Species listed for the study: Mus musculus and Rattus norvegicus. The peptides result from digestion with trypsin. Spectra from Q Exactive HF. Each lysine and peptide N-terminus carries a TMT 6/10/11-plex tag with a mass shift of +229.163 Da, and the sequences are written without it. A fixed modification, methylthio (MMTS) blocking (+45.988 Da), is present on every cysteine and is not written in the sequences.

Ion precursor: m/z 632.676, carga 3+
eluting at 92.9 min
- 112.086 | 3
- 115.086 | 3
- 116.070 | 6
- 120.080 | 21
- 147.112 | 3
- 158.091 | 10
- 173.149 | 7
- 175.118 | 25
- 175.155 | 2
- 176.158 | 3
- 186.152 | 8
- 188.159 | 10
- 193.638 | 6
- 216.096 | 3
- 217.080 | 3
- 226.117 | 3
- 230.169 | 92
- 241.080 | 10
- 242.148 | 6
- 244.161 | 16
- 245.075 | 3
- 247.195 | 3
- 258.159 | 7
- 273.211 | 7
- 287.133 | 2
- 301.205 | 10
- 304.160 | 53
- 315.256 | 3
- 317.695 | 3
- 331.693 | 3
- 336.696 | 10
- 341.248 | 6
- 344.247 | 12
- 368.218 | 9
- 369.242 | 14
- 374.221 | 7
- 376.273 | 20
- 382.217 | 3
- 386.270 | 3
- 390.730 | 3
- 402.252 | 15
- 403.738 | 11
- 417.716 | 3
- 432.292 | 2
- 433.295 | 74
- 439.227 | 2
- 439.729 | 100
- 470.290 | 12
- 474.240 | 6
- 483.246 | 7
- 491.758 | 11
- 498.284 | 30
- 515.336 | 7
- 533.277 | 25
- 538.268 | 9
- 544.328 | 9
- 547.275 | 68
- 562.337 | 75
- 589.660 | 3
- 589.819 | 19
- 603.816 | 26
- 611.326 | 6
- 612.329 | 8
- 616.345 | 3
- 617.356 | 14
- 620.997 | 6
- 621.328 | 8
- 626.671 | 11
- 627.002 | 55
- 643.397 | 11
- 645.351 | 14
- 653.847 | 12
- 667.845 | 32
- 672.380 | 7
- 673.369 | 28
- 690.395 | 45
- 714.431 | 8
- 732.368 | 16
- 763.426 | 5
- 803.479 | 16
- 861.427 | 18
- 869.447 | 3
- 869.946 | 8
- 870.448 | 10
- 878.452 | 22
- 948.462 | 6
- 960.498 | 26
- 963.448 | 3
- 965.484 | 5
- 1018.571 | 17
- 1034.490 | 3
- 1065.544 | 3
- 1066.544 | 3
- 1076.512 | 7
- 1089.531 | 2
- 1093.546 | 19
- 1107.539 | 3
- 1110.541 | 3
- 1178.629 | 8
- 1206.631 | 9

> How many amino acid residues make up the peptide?
The peptide is 12 residues long.

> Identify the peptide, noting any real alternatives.
1) REFTDSQLQEGK (prob. 99%)

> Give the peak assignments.
112.086 Imm-R-NH3
120.080 Imm-F
193.638 b1^2
216.096 SQ internal
217.080 TD internal
230.169 cleaved tag
242.148 QL internal
258.159 b2^2
331.693 b3^2
336.696 y4-H2O^2
376.273 y1
382.217 b4^2
386.270 b1
433.295 y2
439.729 b5^2
474.240 b6-H2O^2
483.246 b6^2
498.284 b2-NH3
538.268 b7-H2O^2
544.328 y3-H2O
547.275 b7^2
562.337 y3
603.816 b8^2
626.671 prec-H2O^3
627.002 prec-NH3^3
645.351 b3-NH3
667.845 b9^2
672.380 y4-H2O
673.369 y4-NH3
690.395 y4
732.368 b10^2
763.426 b4
803.479 y5
861.427 b5-NH3
878.452 b5
948.462 b6-NH3
965.484 b6
1018.571 y7
1065.544 a7
1066.544 a7 13C
1076.512 b7-NH3
1093.546 b7
1178.629 a8
1206.631 b8

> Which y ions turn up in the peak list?
y1, y2, y3, y4, y5 and y7.

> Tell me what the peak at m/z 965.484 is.
The peak at m/z 965.484 comes from b6, that is, the first 6 residues (REFTDS), charge 1+.